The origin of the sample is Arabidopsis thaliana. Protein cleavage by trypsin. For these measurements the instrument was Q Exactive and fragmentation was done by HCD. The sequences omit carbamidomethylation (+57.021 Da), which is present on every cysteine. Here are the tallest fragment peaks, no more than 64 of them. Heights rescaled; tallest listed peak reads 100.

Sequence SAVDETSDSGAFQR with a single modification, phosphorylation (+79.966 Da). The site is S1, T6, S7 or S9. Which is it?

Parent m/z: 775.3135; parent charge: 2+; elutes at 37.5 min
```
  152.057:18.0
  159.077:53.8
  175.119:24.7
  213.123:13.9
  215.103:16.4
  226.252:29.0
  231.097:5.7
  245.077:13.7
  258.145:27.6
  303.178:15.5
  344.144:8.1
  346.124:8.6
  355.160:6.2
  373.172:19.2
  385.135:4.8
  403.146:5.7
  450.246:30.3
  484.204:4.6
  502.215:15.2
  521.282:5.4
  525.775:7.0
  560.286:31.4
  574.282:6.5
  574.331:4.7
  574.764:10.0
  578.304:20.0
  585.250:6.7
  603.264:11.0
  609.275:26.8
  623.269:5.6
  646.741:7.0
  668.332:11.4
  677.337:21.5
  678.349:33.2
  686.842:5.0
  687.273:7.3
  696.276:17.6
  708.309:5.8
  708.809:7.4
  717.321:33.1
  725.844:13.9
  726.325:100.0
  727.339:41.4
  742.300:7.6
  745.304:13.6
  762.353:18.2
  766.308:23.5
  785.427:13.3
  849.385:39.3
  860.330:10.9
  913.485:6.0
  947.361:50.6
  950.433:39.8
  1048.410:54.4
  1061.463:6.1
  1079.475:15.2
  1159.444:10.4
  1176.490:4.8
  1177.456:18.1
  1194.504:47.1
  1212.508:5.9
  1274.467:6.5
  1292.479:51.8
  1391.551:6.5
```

The site turns out to be S9: SAVDETSDS(ph)GAFQR. S9 fits y_6+ at 745.304 and y_7+ at 860.330; the alternative, S7, fails to. S9 fits b_6+ at 603.264, y_6+ at 745.304 and y_8+ at 947.361; the alternative, T6, fails to. With the modification on S9 there is a fit to b_2+ at 159.077, y_9+ at 1048.410 and y_11+ at 1292.479; with it on S1 there is not.

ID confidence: almost certain, 99%
Labelled peaks: 159.077 (b_2+); 175.119 (y_1+); 215.103 (int. VD); 231.097 (int. ET); 245.077 (int. DE); 258.145 (b_3+); 303.178 (y_2+); 344.144 (int. VDE); 346.124 (int. DET); 355.160 (b_4-H2O+); 373.172 (b_4+); 450.246 (y_3+); 484.204 (b_5-H2O+); 502.215 (b_5+); 521.282 (y_4+); 578.304 (y_5+); 585.250 (b_6-H2O+); 603.264 (b_6+); 646.741 (y_11++); 687.273 (y_12-H2O++); 696.276 (y_12++); 726.325 (prec-H3PO4++); 745.304 (y_6+); 762.353 (y_7-H3PO4+); 766.308 (prec-H2O++); 849.385 (y_8-H3PO4+); 860.330 (y_7+); 947.361 (y_8+); 950.433 (y_9-H3PO4+); 1048.410 (y_9+); 1079.475 (y_10-H3PO4+); 1159.444 (y_10-H2O+); 1177.456 (y_10+); 1194.504 (y_11-H3PO4+); 1274.467 (y_11-H2O+); 1292.479 (y_11+); 1391.551 (y_12+)